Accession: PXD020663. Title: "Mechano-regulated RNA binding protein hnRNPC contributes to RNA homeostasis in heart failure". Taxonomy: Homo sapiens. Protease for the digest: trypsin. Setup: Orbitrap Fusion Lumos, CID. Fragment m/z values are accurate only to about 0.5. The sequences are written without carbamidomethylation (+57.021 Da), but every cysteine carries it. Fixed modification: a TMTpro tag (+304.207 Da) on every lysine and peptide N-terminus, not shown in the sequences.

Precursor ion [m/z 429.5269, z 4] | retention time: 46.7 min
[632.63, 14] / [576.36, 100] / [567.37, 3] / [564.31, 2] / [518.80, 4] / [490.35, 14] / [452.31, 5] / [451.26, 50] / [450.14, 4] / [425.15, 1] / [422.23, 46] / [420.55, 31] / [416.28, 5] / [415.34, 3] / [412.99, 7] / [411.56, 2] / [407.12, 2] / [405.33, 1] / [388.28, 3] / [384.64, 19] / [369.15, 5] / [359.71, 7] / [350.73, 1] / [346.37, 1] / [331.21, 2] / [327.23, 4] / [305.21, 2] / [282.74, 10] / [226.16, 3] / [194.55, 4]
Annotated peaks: y1 (451.26), y1++ (226.16), y2++ (282.74), b4++ (518.80), b5++ (576.36), b6++ (632.63), b5-H2O++ (567.37), y1 isotope (452.31)
ID: KLEGDLK (confidence 30%) or KLEGDIK (confidence 30%) or KIEGDLK (confidence 30%)
The I/L forms fit the peaks equally well.
Measured neutral mass: 1714.078 Da